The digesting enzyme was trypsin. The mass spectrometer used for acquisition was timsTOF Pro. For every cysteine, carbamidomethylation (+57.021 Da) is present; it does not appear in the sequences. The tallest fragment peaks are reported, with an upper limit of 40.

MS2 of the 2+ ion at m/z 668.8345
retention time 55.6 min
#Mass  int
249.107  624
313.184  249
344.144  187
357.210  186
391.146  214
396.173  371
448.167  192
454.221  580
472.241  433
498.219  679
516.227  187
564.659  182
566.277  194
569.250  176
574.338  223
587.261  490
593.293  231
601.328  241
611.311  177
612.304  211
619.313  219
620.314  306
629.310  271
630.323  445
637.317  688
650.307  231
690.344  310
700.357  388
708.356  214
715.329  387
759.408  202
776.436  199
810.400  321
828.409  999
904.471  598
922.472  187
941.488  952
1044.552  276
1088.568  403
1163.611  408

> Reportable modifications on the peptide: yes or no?
Modifications to report: none.

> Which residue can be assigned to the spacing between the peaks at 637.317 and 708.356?
A residue mass of 71.037, that of alanine (A), matches the observed gap of 71.039.

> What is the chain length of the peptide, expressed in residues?
Residue count: 12.

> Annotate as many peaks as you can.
[(249.107, "y2"), (313.184, "int. LAQ"), (344.144, "b3"), (357.210, "int. ATLA"), (396.173, "y3"), (498.219, "b5-H2O"), (516.227, "b5"), (611.311, "b6-H2O"), (619.313, "y5-H2O"), (629.310, "b6"), (637.317, "y5"), (690.344, "y6-H2O"), (700.357, "b7"), (708.356, "y6"), (810.400, "b8-H2O"), (828.409, "b8"), (904.471, "y8-H2O"), (922.472, "y8"), (941.488, "b9"), (1088.568, "b10")]

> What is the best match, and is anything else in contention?
LDDATLAQLFTE
Estimated probability: 0.99
Alternatives: none found

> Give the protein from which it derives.
Putative NADH dehydrogenase/NAD(P)H nitroreductase CCNA_00059 (CCNA_00059, B8GXF0), residues 4 to 15.